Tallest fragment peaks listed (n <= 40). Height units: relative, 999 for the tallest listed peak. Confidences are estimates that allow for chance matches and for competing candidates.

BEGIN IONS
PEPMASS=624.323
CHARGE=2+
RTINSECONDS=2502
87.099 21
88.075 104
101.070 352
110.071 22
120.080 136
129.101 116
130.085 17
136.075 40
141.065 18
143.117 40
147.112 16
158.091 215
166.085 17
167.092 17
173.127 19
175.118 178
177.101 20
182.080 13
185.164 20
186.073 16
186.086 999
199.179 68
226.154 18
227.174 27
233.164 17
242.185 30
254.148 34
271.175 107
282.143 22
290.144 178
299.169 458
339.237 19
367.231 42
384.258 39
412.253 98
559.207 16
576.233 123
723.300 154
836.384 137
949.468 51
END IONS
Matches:
  (cam)-AGLILFGNDDR | leaning, 70%
  anything else | doubtful, 30%
Neutral mass: 1246.631 Da
Identified fragments: 186.086 is b2+ | 299.169 is b3+ | 101.070 is a1+ | 158.091 is a2+ | 175.118 is y1+ | 290.144 is y2+ | 723.300 is y6+ | 836.384 is y7+ | 120.080 is immonium F | 576.233 is y5+ | 271.175 is a3+ | 412.253 is b4+ | 199.179 is internal LI-CO | 949.468 is y8+ | 384.258 is a4+ | 227.174 is internal LI | 559.207 is y5-NH3+

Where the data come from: The sample: genotype: wild type. Digested with trypsin. Which fragmentation method? HCD.